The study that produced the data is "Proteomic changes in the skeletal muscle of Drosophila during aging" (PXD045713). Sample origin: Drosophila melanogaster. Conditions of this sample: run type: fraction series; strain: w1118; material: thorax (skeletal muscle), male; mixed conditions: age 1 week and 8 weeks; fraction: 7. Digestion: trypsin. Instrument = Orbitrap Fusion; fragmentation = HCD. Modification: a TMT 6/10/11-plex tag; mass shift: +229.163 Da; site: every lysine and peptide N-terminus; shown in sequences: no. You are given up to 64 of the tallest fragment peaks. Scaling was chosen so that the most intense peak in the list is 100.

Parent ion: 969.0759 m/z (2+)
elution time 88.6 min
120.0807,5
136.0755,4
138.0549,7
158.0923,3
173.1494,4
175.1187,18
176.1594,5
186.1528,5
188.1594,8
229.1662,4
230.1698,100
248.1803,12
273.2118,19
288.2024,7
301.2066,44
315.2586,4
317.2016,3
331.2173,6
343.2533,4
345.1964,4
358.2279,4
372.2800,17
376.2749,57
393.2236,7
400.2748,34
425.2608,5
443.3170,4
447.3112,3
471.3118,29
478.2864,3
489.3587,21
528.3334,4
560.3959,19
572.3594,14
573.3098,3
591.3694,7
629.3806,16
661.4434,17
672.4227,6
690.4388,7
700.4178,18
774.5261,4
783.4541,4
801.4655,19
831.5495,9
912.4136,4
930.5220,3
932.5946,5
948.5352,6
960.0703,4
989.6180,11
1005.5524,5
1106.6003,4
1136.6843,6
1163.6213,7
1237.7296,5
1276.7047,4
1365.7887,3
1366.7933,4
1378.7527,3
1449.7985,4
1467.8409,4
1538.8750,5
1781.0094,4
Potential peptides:
1. AVATGATFGTGITAIK (confidence 0.99)
Modified residues: only the fixed ones; Chemical formula: C82[13C]8H151N19[15N]2O25; Calculated monoisotopic mass: 1936.1399 Da; Precursor mass error: -1.4 ppm; Share of listed intensity explained: 76%; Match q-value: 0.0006; Protein: Proline dehydrogenase 1, mitochondrial (slgA, Q04499); Location: 293-308; Species: Drosophila melanogaster; Order not fixed by the main ion series: none
Fragment ions: y1+ = 376.27, y2+ = 489.36, y3+ = 560.40, y4+ = 661.44, y5+ = 774.53, y6+ = 831.55, y7+ = 932.59, y8+ = 989.62, y9+ = 1136.68, y10+ = 1237.73, y12+ = 1365.79, b1+ = 301.21, b2+ = 400.27, b3+ = 471.31, b4+ = 572.36, b5+ = 629.38, b6+ = 700.42, b7+ = 801.47, b8+ = 948.54, b9+ = 1005.55, b10+ = 1106.60, b11+ = 1163.62, b12+ = 1276.70, b7-H2O+ = 783.45, b8-H2O+ = 930.52, a1+ = 273.21, a2+ = 372.28, a3+ = 443.32, a6+ = 672.42, prec-H2O++ = 960.07, imm. F = 120.08, whole tag = 230.17, y12+ iso1 = 1366.79